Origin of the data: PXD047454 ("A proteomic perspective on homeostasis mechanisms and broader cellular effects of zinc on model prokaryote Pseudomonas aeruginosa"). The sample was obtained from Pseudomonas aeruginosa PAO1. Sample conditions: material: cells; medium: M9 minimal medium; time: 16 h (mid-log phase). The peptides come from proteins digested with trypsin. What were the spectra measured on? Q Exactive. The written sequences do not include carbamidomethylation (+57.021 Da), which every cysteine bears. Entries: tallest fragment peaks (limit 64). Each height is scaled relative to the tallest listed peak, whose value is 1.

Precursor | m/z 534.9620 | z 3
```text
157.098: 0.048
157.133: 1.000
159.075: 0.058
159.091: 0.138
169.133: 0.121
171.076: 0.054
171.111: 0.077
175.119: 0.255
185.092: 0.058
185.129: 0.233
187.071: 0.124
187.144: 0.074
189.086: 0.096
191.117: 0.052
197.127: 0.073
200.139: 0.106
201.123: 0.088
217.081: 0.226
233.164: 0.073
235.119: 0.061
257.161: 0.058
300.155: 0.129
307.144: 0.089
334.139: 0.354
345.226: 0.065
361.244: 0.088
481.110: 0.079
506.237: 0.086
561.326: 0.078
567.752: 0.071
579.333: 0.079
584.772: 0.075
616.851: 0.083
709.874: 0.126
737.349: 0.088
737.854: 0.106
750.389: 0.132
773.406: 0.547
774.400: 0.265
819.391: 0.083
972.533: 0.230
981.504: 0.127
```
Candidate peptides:
1. AIDAFLAKPDAETLK (prob. 99%)
Modified residues: none | Theoretical neutral mass: 1601.8665 Da | Precursor mass error: -1.4 ppm | Share of listed intensity explained: 52% | Cleavages seen: 7 of 14 | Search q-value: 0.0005 | Source protein: Insulin-cleaving metalloproteinase outer membrane protein (icmP, Q9HW32) | Location: 83-97 | Measured neutral mass: 1601.864 Da
Annotated peaks:
| m/z | ion |
|---|---|
| 157.133 | a2 |
| 159.075 | int DA-CO |
| 185.129 | b2 |
| 187.071 | int DA |
| 200.139 | int AK |
| 300.155 | b3 |
| 334.139 | int DAF |
| 361.244 | y3 |
| 561.326 | y5 |
| 616.851 | y11++ |
| 709.874 | y13++ |
| 773.406 | y7 |
| 972.533 | y9 |